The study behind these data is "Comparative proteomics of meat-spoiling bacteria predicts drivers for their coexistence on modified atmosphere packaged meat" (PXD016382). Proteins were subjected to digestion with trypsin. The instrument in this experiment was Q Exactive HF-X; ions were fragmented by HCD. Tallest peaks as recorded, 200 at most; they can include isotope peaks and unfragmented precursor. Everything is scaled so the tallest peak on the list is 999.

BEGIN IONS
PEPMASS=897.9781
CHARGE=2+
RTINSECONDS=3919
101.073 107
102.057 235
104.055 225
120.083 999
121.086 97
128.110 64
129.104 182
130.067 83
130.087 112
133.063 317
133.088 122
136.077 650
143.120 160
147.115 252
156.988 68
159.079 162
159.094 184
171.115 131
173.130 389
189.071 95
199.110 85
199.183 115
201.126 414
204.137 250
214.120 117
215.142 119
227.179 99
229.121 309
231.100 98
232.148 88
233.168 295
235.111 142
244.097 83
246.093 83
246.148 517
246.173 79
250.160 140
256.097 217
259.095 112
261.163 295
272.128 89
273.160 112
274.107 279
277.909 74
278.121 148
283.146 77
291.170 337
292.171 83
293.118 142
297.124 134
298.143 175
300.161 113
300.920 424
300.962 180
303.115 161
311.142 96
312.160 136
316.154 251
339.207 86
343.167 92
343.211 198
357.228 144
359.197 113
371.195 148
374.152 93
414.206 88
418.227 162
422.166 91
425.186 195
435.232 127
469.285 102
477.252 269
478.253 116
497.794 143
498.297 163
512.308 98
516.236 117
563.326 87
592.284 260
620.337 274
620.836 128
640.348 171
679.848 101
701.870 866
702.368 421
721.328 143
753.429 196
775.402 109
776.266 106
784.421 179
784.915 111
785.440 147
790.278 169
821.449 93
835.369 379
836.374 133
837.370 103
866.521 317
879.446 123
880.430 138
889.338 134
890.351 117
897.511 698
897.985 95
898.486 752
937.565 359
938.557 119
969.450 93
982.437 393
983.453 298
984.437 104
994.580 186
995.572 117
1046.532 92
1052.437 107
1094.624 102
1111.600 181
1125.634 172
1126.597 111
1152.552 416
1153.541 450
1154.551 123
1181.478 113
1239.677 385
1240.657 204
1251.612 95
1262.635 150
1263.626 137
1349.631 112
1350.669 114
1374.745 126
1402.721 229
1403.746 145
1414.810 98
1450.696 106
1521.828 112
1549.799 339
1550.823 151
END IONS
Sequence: TVRPADILAGMNYFLN (confident)
Modifications: none
Molecular formula: C81H127N21O23S
Mass error: +15.7 ppm
Cleavages seen: 11 of 15
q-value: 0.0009
Termini: one end was not made by the enzyme
Order not fixed by the main ion series: T1-V2, P4-D6, M11-N12
Peaks accounted for: 104.055 imm. M, 120.083 imm. F, 121.086 imm. F isotope, 133.063 y1, 136.077 imm. Y, 173.130 a2, 201.126 b2, 229.121 y2-NH3, 246.148 y2, 300.161 ADI internal, 303.115 GMN internal, 357.228 b3, 374.152 AGMN internal, 425.186 NYF internal, 469.285 b9^2+, 497.794 b10^2+, 498.297 b10^2+ isotope, 620.337 b12^2+, 620.836 b12^2+ isotope, 640.348 b6, 701.870 b13^2+, 702.368 b13^2+ isotope, 753.429 b7, 775.402 b14^2+, 866.521 b8, 937.565 b9, 994.580 b10, 1239.677 b12, 1374.745 a13, 1402.721 b13, 1549.799 b14